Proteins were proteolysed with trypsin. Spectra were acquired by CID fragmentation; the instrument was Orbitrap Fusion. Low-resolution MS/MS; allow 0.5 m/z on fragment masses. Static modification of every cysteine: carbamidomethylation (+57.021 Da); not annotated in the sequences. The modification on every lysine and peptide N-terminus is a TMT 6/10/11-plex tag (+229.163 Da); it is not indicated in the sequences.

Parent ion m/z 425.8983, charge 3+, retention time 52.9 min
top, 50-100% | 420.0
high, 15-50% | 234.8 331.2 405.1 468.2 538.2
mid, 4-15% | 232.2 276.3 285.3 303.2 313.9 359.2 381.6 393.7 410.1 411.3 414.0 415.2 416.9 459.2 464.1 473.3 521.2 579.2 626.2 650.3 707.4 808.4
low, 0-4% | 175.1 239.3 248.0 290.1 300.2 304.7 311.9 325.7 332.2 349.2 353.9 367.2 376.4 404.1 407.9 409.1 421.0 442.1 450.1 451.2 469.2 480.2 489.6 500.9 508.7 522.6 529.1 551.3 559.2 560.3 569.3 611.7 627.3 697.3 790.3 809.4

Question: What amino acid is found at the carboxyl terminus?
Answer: Arginine (R)

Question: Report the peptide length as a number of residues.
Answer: 9 amino acid residues.

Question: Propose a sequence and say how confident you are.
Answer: YWAGTHVGR (secure, 99%)

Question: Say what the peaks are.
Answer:
  175.1 y1
  232.2 y2
  331.2 y3
  468.2 y4
  234.8 y4^2
  569.3 y5
  285.3 y5^2
  626.2 y6
  313.9 y6^2
  697.3 y7
  442.1 y8^2
  579.2 b2
  650.3 b3
  707.4 b4
  808.4 b5
  405.1 b5^2
  473.3 b6^2
  420.0 precursor-H2O^3
  469.2 y4 13C
  627.3 y6 13C
  809.4 b5 13C

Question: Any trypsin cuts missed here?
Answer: None.

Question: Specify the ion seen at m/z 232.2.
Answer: The peak at m/z 232.2 comes from y2, that is, the last 2 residues (GR), charge 1+.

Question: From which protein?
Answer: Vacuolar protein sorting protein vps66 (PAPYR_4322, A0ABQ8UMA7), residues 381 to 389.